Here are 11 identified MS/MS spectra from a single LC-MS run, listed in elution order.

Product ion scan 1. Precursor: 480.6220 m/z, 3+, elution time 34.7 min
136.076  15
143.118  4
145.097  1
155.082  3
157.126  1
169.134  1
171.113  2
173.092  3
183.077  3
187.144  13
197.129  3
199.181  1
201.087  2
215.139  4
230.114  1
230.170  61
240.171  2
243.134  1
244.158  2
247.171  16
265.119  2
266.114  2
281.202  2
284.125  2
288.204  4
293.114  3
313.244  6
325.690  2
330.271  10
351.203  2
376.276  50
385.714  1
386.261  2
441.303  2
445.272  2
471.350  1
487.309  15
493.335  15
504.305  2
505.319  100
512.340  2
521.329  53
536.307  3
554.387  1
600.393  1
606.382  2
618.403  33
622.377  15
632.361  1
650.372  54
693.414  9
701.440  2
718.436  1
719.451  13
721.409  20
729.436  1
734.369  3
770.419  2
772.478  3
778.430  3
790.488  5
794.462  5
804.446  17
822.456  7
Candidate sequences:
- K(tmt)YEATLEK(tmt) (90%)
Identified fragments:
imm Y 136.08
internal-AT-CO 145.10
internal-AT-H2O 155.08
internal-AT 173.09
internal-EA-H2O 183.08
internal-TL-CO 187.14
internal-TL-H2O 197.13
internal-EA 201.09
internal-TL 215.14
whole tag 230.17
internal-LE 243.13
y2-H2O++ 244.16
internal-YE-CO 265.12
internal-YE 293.11
b3++ 325.69
a1 330.27
y1 376.28
y2-H2O 487.31
a2 493.34
b2-NH3 504.31
y2 505.32
b2 521.33
y3-H2O 600.39
y3 618.40
a3 622.38
b3-H2O 632.36
b3 650.37
a4 693.41
y4-H2O 701.44
y4 719.45
b4 721.41
y5-H2O 772.48
y5 790.49
a5 794.46
b5-H2O 804.45
b5 822.46

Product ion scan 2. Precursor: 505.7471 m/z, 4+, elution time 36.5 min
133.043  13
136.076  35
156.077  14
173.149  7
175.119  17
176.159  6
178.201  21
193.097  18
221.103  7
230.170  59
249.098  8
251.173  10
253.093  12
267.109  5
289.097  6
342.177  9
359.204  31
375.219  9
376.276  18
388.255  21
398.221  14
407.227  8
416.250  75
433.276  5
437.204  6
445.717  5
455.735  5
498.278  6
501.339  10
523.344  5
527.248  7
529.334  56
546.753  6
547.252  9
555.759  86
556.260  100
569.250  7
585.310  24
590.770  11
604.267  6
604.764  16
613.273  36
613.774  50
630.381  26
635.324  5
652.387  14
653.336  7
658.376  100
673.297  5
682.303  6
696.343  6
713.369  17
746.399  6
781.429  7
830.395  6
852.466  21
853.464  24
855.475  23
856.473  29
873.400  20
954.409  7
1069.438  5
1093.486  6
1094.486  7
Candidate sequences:
- (tmt)-WIEHN(deam)GYC(cam)QSRPSR (99%)
Identified fragments:
imm C(cam) 133.04
imm Y 136.08
y1 175.12
whole tag 230.17
internal-EH-H2O 249.10
internal-HN(deam) 253.09
internal-EH 267.11
internal-C(cam)Q 289.10
y3-NH3 342.18
y3 359.20
a1 388.26
b4++ 398.22
b1 416.25
y7-NH3++ 437.20
y7++ 445.72
b5++ 455.74
y4-NH3 498.28
a2 501.34
y8++ 527.25
b2 529.33
y9-H2O++ 546.75
y9++ 555.76
y9++ M+1 556.26
y5-NH3 585.31
y10-H2O++ 604.27
y10-NH3++ 604.76
y10++ 613.27
y10++ M+1 613.77
a3 630.38
b3 658.38
y6-NH3 713.37
y7-NH3 873.40
y9-NH3 1093.49
y9-NH3 M+1 1094.49

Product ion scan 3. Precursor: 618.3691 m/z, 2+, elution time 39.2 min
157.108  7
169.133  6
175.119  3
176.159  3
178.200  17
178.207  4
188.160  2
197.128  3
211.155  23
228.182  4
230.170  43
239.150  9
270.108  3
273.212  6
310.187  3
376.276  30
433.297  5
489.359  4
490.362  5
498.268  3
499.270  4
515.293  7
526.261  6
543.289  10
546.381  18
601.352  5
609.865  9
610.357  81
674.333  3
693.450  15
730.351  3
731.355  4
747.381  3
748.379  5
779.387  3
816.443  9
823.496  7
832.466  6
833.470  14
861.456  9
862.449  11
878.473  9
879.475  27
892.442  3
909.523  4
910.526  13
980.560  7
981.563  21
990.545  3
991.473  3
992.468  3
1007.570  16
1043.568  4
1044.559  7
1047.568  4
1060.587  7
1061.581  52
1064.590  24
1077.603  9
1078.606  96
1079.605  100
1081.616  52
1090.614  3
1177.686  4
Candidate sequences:
- RVASEFGLK(tmt) (90%)
Identified fragments:
a2 228.18
whole tag 230.17
b2-NH3 239.15
b3-NH3 310.19
y1 376.28
y2 489.36
a5 515.29
b5-NH3 526.26
b5 543.29
y3 546.38
y4 693.45
b7-NH3 730.35
b7 747.38
y6 909.52
y7 980.56

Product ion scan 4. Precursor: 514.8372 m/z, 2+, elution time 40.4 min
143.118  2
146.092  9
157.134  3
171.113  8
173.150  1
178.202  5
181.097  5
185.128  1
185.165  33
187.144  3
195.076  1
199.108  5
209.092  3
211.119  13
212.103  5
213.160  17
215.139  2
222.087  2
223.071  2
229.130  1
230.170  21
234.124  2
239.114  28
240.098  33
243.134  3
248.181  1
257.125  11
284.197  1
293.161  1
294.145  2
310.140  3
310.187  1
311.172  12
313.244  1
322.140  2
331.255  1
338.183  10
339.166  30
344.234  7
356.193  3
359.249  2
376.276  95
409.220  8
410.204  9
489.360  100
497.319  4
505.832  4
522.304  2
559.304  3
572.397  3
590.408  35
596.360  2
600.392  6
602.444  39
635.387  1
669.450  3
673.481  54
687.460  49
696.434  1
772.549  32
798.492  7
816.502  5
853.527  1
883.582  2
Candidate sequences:
- QQVALLK(tmt) (99%)
Identified fragments:
internal-VA-CO 143.12
internal-AL-CO 157.13
internal-VA 171.11
internal-AL 185.13
a2 229.13
whole tag 230.17
b2-H2O 239.11
b2-NH3 240.10
b2 257.13
internal-VAL 284.20
b3-H2O 338.18
b3-NH3 339.17
b3 356.19
y1-NH3 359.25
y1 376.28
b4-H2O 409.22
b4-NH3 410.20
y2 489.36
prec-H2O++ 505.83
b5-H2O 522.30
y3 602.44
b6-H2O 635.39
y4 673.48
y5 772.55
y6-NH3 883.58

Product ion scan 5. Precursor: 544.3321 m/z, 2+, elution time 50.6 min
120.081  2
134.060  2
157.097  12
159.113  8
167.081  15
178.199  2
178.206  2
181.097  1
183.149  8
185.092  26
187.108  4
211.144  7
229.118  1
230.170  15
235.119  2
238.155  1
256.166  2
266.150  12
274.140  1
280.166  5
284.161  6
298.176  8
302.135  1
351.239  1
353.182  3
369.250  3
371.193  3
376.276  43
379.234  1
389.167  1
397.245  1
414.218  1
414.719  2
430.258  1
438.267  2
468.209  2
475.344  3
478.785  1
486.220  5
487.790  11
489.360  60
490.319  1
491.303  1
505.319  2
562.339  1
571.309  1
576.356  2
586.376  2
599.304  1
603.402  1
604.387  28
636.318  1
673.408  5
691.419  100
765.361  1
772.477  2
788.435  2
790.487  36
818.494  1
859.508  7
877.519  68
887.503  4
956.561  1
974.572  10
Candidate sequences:
- IPSVSDLK(tmt) (99%)
Identified fragments:
internal-PS-CO 157.10
internal-SV-CO 159.11
internal-PS-H2O 167.08
a2 183.15
internal-PS 185.09
internal-SV 187.11
b2 211.14
internal-DL 229.12
whole tag 230.17
internal-PSV-H2O 266.15
internal-SVS 274.14
b3-H2O 280.17
internal-PSV 284.16
b3 298.18
internal-VSD 302.14
a4 369.25
internal-PSVS 371.19
y1 376.28
b4-H2O 379.23
internal-SVSD 389.17
b4 397.25
y6-H2O++ 430.26
y7-H2O++ 478.79
internal-PSVSD 486.22
y7++ 487.79
y2 489.36
a6 571.31
y3-H2O 586.38
b6 599.30
y3 604.39
y4-H2O 673.41
y4 691.42
y5-H2O 772.48
y5 790.49
y6-H2O 859.51
y6 877.52
y7-H2O 956.56
y7 974.57

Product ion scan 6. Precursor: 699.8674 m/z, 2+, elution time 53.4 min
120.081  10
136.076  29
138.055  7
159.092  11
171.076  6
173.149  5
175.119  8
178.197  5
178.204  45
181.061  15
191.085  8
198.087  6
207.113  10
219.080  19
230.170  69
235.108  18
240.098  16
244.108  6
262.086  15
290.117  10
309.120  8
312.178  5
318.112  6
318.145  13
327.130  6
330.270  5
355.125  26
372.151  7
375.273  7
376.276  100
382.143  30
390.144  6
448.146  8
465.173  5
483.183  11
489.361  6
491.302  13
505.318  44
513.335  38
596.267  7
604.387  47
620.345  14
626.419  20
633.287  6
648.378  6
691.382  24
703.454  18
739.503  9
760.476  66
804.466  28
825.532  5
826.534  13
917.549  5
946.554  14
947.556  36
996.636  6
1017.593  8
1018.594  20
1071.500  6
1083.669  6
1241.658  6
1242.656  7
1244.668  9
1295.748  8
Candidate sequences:
- YAM(ox)AWGVVEK(tmt) (99%)
Identified fragments:
imm Y 136.08
imm W 159.09
a2 207.11
whole tag 230.17
b2 235.11
internal-AM(ox)A 290.12
b3-CH4SO 318.15
y1 376.28
b3 382.14
y2 505.32
y3 604.39
y4 703.45
y5 760.48
y6 946.55
y7 1017.59

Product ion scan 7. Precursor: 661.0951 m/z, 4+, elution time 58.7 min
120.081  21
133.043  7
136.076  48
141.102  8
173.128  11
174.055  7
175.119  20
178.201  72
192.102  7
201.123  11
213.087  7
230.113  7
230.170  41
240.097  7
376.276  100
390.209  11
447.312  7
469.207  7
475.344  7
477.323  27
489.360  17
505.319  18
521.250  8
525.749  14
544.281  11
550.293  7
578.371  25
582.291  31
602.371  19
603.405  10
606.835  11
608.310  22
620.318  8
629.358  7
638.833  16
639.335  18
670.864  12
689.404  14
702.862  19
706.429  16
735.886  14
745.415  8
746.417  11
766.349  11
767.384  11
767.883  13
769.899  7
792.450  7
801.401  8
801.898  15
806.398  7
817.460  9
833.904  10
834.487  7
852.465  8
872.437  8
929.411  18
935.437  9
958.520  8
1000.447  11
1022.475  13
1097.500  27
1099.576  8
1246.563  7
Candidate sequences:
- (tmt)-M(ox)RDC(cam)ELLLQEC(cam)IQQTTK(tmt) isolated at M+1 (99%)
Identified fragments:
imm C(cam) 133.04
whole tag 230.17
y1 376.28
b5++ 469.21
y2 477.32
b6++ 525.75
y3 578.37
b7++ 582.29
b8++ 638.83
b8++ M+1 639.34
y4-NH3 689.40
b9++ 702.86
y4 706.43
b10++ 767.38
b10++ M+1 767.88
y5-NH3 817.46
y5 834.49
b7-CH4SO 1099.58

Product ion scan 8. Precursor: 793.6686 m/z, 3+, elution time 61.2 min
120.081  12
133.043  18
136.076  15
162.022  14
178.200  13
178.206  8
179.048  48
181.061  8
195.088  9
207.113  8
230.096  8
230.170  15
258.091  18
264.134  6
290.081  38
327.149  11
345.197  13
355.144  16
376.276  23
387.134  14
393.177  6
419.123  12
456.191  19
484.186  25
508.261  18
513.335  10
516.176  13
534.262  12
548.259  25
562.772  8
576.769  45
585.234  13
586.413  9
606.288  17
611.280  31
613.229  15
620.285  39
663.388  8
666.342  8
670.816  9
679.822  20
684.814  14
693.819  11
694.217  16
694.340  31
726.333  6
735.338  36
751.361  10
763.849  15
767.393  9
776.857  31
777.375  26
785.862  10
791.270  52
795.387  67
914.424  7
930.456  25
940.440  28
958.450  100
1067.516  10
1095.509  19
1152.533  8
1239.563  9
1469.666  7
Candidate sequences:
- (tmt)-DYWTYHGSFTTPPC(cam)EEC(cam) (99%)
Identified fragments:
imm F 120.08
imm C(cam) 133.04
imm Y 136.08
y1 179.05
internal-HG 195.09
internal-PC(cam)-CO 230.10
whole tag 230.17
internal-PC(cam) 258.09
y2-H2O 290.08
b1 345.20
internal-PPC(cam) 355.14
internal-PC(cam)E 387.13
internal-GSFT 393.18
y3-H2O 419.12
internal-TPPC(cam) 456.19
internal-PPC(cam)E 484.19
b2 508.26
internal-PC(cam)EE 516.18
b6++ 548.26
b7++ 576.77
b8-H2O++ 611.28
internal-PPC(cam)EE 613.23
b8++ 620.29
a3 666.34
b9-H2O++ 684.81
b9++ 693.82
y5 694.22
b3 694.34
b10-H2O++ 735.34
a4 767.39
b4-H2O 777.38
b11-H2O++ 785.86
y6 791.27
b4 795.39
a5 930.46
b5-H2O 940.44
b5 958.45
a6 1067.52
b6 1095.51
b7 1152.53
b8 1239.56
b10-H2O 1469.67

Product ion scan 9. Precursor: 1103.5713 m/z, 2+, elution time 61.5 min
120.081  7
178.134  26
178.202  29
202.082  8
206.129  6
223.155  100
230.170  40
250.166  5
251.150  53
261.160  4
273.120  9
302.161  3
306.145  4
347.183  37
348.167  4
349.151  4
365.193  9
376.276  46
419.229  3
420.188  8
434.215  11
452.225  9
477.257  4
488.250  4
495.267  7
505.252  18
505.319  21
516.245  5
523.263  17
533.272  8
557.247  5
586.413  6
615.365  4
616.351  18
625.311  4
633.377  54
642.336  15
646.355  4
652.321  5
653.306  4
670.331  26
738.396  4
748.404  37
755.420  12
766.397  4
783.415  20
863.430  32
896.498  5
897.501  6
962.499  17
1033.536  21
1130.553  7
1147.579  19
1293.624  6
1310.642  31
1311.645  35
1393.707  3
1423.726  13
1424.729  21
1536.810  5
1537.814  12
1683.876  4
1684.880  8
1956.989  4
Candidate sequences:
- HINSAFLIYNAVDDQEK(tmt) (99%)
Identified fragments:
imm F 120.08
internal-NS 202.08
a2 223.16
whole tag 230.17
b2 251.15
internal-FL 261.16
internal-NSA 273.12
internal-SAF 306.15
b3-H2O 347.18
b3-NH3 348.17
internal-YNA 349.15
b3 365.19
y1 376.28
internal-SAFL 419.23
internal-NSAF 420.19
b4-H2O 434.22
b4 452.23
a5 495.27
b5-H2O 505.25
y2 505.32
b5 523.26
y3-H2O 615.37
y3-NH3 616.35
y3 633.38
a6 642.34
b6-H2O 652.32
b6-NH3 653.31
b6 670.33
y4 748.40
a7 755.42
b7 783.42
y5 863.43
b8 896.50
y6 962.50
y7 1033.54
y8-NH3 1130.55
y8 1147.58
y9-NH3 1293.62
y9 1310.64
y9 M+1 1311.65
y10 1423.73
y10 M+1 1424.73
y11 1536.81
y12 1683.88
y12 M+1 1684.88

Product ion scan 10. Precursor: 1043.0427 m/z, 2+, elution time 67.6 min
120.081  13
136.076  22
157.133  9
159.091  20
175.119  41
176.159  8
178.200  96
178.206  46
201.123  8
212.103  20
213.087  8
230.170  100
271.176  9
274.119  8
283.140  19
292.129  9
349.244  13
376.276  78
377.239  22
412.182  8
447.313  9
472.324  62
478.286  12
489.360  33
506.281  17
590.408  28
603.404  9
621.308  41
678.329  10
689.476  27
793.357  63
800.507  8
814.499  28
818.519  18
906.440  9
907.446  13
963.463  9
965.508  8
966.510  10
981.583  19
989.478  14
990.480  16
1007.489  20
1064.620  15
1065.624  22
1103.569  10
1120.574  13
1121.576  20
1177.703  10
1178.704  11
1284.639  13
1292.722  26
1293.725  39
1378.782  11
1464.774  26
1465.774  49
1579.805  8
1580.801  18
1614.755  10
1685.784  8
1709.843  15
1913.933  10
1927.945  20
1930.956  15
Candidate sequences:
- (tmt)-FEDGDLTLYQSN(deam)AILR (98%)
Identified fragments:
imm F 120.08
imm Y 136.08
y1 175.12
whole tag 230.17
y2-NH3 271.18
a1 349.24
b1 377.24
y4 472.32
a2 478.29
b2 506.28
b3 621.31
b4 678.33
b5 793.36
b6 906.44
y8 965.51
b7-H2O 989.48
b7-H2O M+1 990.48
b7 1007.49
b8 1120.57
y11 1292.72
y11 M+1 1293.73
y13 1464.77
y14 1579.81

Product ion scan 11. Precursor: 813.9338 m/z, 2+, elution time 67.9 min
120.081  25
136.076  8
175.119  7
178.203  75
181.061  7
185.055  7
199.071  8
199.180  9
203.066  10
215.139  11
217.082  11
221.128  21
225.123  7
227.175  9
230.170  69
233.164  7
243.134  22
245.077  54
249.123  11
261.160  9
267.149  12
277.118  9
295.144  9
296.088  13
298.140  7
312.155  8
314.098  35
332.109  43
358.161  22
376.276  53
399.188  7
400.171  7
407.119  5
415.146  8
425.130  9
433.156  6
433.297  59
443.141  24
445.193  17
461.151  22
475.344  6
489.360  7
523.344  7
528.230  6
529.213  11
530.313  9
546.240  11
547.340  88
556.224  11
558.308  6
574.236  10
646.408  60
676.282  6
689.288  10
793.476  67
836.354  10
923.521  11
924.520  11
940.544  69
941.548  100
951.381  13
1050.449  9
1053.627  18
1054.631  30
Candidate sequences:
- ESDELIFFVNGK(tmt) (99%)
Identified fragments:
imm F 120.08
internal-SD-H2O 185.06
b2-H2O 199.07
internal-LI-CO 199.18
internal-SD 203.07
internal-EL-CO 215.14
b2 217.08
internal-EL-H2O 225.12
internal-LI 227.18
whole tag 230.17
internal-IF-CO 233.16
internal-EL 243.13
internal-DE 245.08
internal-IF 261.16
internal-FF-CO 267.15
internal-FF 295.14
b3-H2O 314.10
b3 332.11
internal-DEL 358.16
y1 376.28
a4 433.16
y2 433.30
b4-H2O 443.14
internal-SDEL 445.19
b4 461.15
y3-NH3 530.31
a5 546.24
y3 547.34
b5-H2O 556.22
b5 574.24
y4 646.41
y5 793.48
y6-NH3 923.52
y6-NH3 M+1 924.52
y6 940.54
y7 1053.63

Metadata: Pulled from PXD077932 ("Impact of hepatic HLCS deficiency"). Taxonomy: Mus musculus. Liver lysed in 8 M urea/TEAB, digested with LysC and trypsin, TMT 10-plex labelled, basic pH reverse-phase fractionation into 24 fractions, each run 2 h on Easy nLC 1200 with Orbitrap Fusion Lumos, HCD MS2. Conditions of this sample: run type: fraction series; material: liver; genotype: Hlcs floxed; time: 24 h fasted; tmt mix: eGFP-injected control and iCre-injected Hlcs liver knockout; fraction: 14. The peptides result from digestion with trypsin. Which instrument and fragmentation? Orbitrap Fusion Lumos and HCD.